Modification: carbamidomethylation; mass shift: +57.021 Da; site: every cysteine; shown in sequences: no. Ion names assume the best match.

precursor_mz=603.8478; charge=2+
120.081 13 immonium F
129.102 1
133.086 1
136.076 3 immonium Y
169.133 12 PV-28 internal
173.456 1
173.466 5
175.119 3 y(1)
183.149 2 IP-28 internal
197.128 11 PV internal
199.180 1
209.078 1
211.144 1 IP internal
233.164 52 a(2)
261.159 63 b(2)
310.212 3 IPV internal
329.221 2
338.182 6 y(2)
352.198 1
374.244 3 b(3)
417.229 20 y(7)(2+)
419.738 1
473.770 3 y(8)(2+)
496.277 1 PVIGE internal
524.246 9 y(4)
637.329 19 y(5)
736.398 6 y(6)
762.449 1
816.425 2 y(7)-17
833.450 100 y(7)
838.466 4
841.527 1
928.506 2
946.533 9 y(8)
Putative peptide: FLIPVIGEYR
Probability correct: 99%
Chemical formula: C59H91N13O14
Theoretical neutral mass: 1205.6808 Da
Mass error: +0.2 ppm
Intensity explained: 94%
Neutral mass: 1205.681 Da

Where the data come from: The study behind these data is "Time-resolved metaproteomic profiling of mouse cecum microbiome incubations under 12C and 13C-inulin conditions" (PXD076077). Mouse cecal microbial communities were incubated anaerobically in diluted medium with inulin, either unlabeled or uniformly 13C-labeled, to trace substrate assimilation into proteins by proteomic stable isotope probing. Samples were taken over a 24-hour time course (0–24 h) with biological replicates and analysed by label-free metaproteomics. Cleaved with trypsin. The spectra come from Orbitrap Fusion, and fragmentation was by HCD.